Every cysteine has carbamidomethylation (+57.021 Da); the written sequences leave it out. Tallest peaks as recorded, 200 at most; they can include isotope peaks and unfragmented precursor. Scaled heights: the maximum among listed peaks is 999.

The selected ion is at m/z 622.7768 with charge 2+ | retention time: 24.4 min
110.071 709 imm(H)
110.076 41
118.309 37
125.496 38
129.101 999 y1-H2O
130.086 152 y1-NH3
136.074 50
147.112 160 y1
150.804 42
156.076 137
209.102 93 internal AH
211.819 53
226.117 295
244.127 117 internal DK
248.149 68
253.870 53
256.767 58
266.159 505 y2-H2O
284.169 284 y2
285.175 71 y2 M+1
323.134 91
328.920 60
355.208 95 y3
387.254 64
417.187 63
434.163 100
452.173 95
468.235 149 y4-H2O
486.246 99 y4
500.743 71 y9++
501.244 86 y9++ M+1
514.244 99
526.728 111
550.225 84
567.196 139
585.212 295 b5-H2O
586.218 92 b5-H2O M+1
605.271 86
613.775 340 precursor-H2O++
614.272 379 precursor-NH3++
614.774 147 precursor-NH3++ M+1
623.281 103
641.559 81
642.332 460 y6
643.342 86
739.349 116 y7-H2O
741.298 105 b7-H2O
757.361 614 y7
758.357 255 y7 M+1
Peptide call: EDDKDGVMAHK, 99%
Modified residues: none
Formula: C50H81N15O20S
Explained intensity: 75%
Cleavages seen: 7 of 10
Neutral mass: 1243.539 Da

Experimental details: organism=Homo sapiens. The data were collected using HCD fragmentation.